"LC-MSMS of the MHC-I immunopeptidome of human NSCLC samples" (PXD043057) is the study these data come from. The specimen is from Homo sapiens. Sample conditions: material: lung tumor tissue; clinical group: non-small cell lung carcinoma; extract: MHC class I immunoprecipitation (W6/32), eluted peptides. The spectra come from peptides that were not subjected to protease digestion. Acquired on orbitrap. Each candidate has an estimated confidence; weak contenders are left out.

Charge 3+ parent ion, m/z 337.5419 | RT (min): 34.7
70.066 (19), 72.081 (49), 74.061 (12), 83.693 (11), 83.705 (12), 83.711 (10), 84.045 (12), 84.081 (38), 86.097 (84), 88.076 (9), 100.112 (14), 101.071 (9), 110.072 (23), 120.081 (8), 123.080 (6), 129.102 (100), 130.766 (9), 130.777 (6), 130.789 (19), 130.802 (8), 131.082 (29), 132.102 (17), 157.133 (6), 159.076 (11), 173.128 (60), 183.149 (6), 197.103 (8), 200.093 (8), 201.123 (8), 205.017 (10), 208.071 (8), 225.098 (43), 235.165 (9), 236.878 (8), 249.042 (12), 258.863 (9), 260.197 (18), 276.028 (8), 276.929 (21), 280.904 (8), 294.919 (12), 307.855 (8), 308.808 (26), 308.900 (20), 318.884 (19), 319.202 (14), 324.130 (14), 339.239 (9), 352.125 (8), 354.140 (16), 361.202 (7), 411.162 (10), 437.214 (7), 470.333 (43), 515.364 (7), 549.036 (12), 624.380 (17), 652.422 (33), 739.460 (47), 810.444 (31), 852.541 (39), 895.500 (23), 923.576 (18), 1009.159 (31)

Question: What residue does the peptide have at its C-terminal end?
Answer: Leucine or isoleucine [L/I].

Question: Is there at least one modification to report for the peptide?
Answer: The answer is no.

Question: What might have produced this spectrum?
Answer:
1) SALSHVRKI: 0.99

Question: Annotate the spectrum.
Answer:
- immonium V, 72.081
- immonium K-NH3, 84.081
- immonium L/I, 86.097
- immonium H, 110.072
- a2, 131.082
- y1, 132.102
- b2, 159.076
- y2, 260.197
- y4, 515.364
- y5, 652.422
- y6, 739.460
- y7, 852.541
- y8, 923.576